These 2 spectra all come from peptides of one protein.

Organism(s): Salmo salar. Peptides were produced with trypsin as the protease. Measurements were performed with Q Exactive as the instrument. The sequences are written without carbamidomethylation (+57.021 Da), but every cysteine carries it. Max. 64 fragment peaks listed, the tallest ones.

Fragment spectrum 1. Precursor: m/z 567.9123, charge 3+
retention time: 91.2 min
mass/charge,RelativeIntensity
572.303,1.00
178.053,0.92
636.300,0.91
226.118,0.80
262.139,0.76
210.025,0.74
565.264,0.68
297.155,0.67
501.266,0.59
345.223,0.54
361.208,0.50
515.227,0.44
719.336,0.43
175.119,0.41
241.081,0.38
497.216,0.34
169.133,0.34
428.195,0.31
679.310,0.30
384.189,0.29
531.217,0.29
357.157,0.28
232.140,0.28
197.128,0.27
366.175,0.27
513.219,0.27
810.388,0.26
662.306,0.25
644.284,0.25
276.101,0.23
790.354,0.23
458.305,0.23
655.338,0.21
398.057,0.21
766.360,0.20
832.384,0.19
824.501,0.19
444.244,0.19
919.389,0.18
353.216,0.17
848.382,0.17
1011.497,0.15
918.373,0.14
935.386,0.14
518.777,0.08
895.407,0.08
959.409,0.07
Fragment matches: 262.139 -> y2 +DK; 361.208 -> y3 +V; 565.264 -> y5 +GM(+15.99); 636.300 -> y6 +A; 357.157 -> b3 +MPQ; 428.195 -> b4 +A; 515.227 -> b5 +S; 790.354 -> b7 +FQ; 919.389 -> b8 +E; 444.244 -> y4-CH4SO; 501.266 -> y5-CH4SO; 572.303 -> y6-CH4SO; 719.336 -> y7-CH4SO; 848.382 -> y8-CH4SO; 497.216 -> b5-H2O; 644.284 -> b6-H2O; 276.101 -> int M(+15.99)AG; 297.155 -> int PQA; 384.189 -> int PQAS
Peptide call: MPQASFQEM(+15.99)AGM(+15.99)VDK 0.99

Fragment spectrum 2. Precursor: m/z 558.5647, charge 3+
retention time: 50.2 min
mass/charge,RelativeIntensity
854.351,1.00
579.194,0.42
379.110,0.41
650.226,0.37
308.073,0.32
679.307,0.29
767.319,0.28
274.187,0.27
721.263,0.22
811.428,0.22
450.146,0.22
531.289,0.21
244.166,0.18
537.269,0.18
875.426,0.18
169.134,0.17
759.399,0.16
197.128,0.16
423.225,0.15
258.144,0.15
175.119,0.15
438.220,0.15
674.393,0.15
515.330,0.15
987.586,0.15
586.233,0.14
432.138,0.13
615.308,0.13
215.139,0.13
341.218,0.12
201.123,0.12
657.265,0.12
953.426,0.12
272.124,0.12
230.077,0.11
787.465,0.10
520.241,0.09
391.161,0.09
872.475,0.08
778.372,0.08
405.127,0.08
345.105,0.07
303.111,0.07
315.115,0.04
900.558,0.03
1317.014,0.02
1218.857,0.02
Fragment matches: 423.225 -> y3 +FEK; 537.269 -> y4 +N; 767.319 -> y6 +DD; 854.351 -> y7 +S; 953.426 -> y8 +V; 308.073 -> b2 +M(+15.99)C; 379.110 -> b3 +A; 450.146 -> b4 +A; 579.194 -> b5 +E; 650.226 -> b6 +A; 721.263 -> b7 +A; 258.144 -> y2-H2O; 520.241 -> y4-NH3; 432.138 -> b4-H2O; 657.265 -> b7-CH4SO; 230.077 -> int DN; 272.124 -> int AAE; 303.111 -> int CAA; 345.105 -> int DDN; 391.161 -> int NFE
Peptide call: M(+15.99)CAAEAAVSDDNFEK 0.99

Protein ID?
Albumin 2 (alb2, Q03156).

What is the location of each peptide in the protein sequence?
MPQASFQEMAGMVDK (241-255), MCAAEAAVSDDNFEK (413-427).

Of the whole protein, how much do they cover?
That is 30 of 608 residues, so 5%.